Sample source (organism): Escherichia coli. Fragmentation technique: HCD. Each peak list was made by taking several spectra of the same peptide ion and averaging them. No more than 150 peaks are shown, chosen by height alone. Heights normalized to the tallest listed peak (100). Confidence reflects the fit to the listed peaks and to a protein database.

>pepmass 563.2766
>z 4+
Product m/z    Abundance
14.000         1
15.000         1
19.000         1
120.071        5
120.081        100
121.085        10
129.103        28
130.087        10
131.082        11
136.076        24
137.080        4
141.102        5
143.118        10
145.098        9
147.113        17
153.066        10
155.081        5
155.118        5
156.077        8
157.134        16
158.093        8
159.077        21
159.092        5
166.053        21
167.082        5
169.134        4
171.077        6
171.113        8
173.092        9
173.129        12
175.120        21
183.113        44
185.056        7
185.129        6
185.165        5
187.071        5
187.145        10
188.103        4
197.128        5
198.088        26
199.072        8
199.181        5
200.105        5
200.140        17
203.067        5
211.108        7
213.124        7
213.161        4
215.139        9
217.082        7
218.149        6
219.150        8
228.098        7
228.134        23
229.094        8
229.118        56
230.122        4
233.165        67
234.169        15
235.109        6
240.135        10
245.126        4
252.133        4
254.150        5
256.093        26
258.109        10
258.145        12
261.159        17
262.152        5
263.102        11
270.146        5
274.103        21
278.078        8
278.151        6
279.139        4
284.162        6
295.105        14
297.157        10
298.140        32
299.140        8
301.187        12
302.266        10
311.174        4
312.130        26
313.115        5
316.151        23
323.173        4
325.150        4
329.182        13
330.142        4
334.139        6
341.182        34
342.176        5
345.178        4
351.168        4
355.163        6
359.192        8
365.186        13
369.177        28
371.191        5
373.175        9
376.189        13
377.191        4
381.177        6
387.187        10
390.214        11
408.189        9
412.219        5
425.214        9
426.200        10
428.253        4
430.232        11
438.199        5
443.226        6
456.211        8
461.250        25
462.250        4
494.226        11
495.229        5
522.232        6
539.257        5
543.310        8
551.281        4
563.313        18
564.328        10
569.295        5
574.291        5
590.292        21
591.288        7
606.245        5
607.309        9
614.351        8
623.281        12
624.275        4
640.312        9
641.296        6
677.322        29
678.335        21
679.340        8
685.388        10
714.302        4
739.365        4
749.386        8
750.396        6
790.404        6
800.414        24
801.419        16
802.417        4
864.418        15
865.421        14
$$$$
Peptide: LDSAVTNLN(+0.98)NTTTNLSEAQSR (very weak) or LDSAVTNLNN(+0.98)TTTNLSEAQSR (very weak) or LDSAVTN(+0.98)LNNTTTNLSEAQSR (very weak) or LDSAVTNLNNTTTN(+0.98)LSEAQSR (very weak)
Protein match: Flagellin (fliC, P04949)
Location: 435-455
Organism: Escherichia coli
Fragment annotation (top candidate):
229.118 b2
298.140 b3-18
677.322 y6
369.177 b4-18
256.093 int DSA-18
461.250 y4
316.151 b3
175.120 y1
590.292 y5
678.335 y6 iso1
274.103 int DSA
329.182 int TNL
258.145 int SAV
430.232 int TTNL
390.214 y3
240.135 int SAV-18
387.187 b4
373.175 int DSAV
679.340 y6 iso2
158.093 y1-17
299.140 b3-18 iso1
359.192 a4
211.108 b2-18
591.288 y5 iso1
790.404 y7
262.152 y2
569.295 b6-18
428.253 int VTNL
245.126 y2-17
311.174 int TNL-18
462.250 y4 iso1
230.122 b2 iso1